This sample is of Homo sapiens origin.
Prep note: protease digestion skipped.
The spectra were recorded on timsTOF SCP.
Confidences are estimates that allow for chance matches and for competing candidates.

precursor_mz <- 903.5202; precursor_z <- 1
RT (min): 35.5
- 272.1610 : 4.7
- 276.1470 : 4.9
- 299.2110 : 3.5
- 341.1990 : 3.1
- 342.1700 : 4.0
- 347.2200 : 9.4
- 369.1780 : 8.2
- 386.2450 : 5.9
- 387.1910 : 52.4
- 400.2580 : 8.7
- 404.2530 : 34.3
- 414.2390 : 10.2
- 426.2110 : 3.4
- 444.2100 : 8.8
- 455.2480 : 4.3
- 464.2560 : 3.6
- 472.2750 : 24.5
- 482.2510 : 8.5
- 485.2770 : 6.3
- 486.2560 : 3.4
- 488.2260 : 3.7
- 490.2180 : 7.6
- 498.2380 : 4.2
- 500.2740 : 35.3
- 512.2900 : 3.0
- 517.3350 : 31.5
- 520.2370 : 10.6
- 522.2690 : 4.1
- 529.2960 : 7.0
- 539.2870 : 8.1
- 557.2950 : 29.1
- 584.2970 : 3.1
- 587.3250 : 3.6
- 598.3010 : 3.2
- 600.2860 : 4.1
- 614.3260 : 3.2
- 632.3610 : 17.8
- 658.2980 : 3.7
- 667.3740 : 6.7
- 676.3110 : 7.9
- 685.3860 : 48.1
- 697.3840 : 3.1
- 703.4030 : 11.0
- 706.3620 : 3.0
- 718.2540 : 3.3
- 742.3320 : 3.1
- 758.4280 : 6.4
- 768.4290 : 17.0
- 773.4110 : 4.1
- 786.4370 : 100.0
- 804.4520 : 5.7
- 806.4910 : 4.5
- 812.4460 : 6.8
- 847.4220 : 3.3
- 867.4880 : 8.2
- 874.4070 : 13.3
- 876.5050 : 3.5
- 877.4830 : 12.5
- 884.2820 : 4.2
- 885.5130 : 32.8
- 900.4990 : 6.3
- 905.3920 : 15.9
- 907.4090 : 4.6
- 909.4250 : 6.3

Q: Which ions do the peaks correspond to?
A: 404.2530 -> y4 | 517.3350 -> y5 | 632.3610 -> y6 | 703.4030 -> y7 | 272.1610 -> b3 | 387.1910 -> b4 | 500.2740 -> b5 | 557.2950 -> b6 | 685.3860 -> b7 | 786.4370 -> b8 | 386.2450 -> y4-H2O | 369.1780 -> b4-H2O | 539.2870 -> b6-H2O | 667.3740 -> b7-H2O | 768.4290 -> b8-H2O | 472.2750 -> a5 | 529.2960 -> a6 | 885.5130 -> parent-H2O | 299.2110 -> internal-IGK | 400.2580 -> internal-IGKT | 414.2390 -> internal-DIGK

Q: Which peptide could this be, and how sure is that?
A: SLADIGKTV
How sure: very high, 99%

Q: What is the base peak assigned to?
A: The peak at m/z 786.4370 comes from b8, that is, the first 8 residues (SLADIGKT), charge 1+.

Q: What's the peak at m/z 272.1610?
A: For m/z 272.1610, the assignment is b3: the first 3 residues (SLA), charge 1+.